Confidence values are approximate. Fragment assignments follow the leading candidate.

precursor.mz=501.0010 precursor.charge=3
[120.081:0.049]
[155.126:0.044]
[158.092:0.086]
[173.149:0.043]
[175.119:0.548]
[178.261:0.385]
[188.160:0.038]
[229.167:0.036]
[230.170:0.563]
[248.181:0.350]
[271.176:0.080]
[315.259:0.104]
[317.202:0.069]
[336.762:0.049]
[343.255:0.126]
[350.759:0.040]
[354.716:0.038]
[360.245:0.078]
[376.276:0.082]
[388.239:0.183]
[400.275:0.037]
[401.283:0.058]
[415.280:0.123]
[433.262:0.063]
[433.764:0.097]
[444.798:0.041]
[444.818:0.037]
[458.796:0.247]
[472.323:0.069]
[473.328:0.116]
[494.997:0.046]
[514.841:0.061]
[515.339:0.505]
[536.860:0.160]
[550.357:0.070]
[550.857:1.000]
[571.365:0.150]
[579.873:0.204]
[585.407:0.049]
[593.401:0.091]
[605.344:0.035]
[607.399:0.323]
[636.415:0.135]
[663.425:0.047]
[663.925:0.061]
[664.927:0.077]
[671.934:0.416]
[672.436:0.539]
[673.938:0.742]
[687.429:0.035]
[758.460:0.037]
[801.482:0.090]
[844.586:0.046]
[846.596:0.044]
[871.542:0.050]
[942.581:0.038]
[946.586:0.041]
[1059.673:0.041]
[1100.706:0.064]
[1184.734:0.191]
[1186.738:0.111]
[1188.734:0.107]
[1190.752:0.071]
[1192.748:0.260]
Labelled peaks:
y1 175.12
y3 401.28
y4 472.32
y5 585.41
y6 672.44
y7 801.48
y8(2+) 579.87
b1 343.26
b2(2+) 350.76
b3(2+) 415.28
b4(2+) 458.80
b5(2+) 515.34
b6 1100.71
b6(2+) 550.86
b7(2+) 607.40
y1-17 158.09
y2-17 271.18
y8-17(2+) 571.37
a1 315.26
precursor-18(3+) 495.00
intact tag 230.17
Plausible peptides:
#1 [TMT6plex]-IK[TMT6plex]ESLALLR [confident, 99%]
Modified residues: a TMT 6/10/11-plex tag on the N-terminus and a TMT 6/10/11-plex tag on K2
Error: +0.5 ppm
Cleavages seen: 8 of 8
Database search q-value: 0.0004
Taxon: Cricetulus griseus
Observed mass: 1499.981 Da
Order taken from the database: none

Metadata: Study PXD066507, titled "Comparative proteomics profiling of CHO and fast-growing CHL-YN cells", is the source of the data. Source organism: Cricetulus griseus. RIPA lysis, DTT/iodoacetamide, SP3 cleanup, on-bead trypsin digestion, TMT10plex labelling, pooling, basic reversed-phase fractionation into 24 fractions; nanoLC C18 90 min gradient, Orbitrap Fusion Lumos, data-dependent top-15 HCD MS2. Recorded for this sample: tmt channels: CHO-K1-IgG cells, CHL-YN-IgG cells, lung tissue (triplicates); fraction: 23. Proteolytic enzyme: trypsin. Instrument: Orbitrap Fusion Lumos (fragmentation by HCD).